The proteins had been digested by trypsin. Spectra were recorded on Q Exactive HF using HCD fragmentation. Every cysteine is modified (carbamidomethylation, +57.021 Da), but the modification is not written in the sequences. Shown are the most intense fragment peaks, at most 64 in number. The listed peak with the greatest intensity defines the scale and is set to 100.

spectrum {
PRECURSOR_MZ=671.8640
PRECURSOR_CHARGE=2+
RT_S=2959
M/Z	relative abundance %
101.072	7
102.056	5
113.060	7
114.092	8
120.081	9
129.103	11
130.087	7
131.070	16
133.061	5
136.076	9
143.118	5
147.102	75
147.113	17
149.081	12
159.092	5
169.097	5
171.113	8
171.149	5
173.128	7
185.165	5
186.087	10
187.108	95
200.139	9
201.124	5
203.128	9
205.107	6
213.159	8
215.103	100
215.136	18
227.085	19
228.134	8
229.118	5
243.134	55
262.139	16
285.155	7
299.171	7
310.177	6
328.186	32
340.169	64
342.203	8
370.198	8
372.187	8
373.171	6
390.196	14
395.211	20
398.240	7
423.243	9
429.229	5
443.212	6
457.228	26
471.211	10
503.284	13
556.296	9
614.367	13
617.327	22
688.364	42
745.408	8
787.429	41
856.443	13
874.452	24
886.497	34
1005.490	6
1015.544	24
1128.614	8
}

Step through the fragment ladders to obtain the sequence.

Charge 2+ and m/z 671.8640 put the neutral mass of the precursor at 1341.713 Da.

y series (read from the C-terminus; start 19.018, water plus a proton):
y1 147.113: +128.095 = K
y2 262.139: +115.026 = D
y3 390.196: +128.057 = Q
y4 503.284: +113.088 = L/I
y5 617.327: +114.043 = N
y6 688.364: +71.037 = A
y7 787.429: +99.065 = V
y8 886.497: +99.068 = V
y9 1015.544: +129.047 = E
y10 1128.614: +113.070 = L/I
How far from the last y ion to MH+? 214.11 = possibly D + V (order not shown)

b ladder, read from the N-terminal end, beginning with a proton (1.007):
b2 215.103: +214.096 = possibly D + V (order not shown)
b3 328.186: +113.083 = L/I
b4 457.228: +129.042 = E
b5 556.296: +99.068 = V

Sequence with mass gaps: (214.096 Da)LEVVANLQDK. L = Leu or Ile.

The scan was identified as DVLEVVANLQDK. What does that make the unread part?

The gap of 214.096 is DV, calculated 214.095.
Total: 1341.714 Da calculated, 1341.713 Da from the precursor.

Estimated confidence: 99%
Peak labels:
y1 +K	147.113
y2 +D	262.139
y3 +Q	390.196
y4 +L	503.284
y5 +N	617.327
y6 +A	688.364
y7 +V	787.429
y8 +V	886.497
y9 +E	1015.544
y10 +L	1128.614
b2 +DV	215.103
b3 +L	328.186
b4 +E	457.228
b5 +V	556.296
y1-H2O	129.103
y1-NH3	130.087
y3-H2O	372.187
y3-NH3	373.171
b3-H2O	310.177
a2	187.108
int(VA-CO)	143.118
int(VA)	171.113
int(VL-CO)	185.165
int(AN)	186.087
int(NL-CO)	200.139
int(EV-CO)	201.124
int(VL)	213.159
int(LE-CO)	215.136
int(NL)	228.134
int(EV)	229.118
int(LE)	243.134
int(VAN)	285.155
int(ANL)	299.171
int(VLE)	342.203
int(VANL)	398.240
imm Q	101.072
imm E	102.056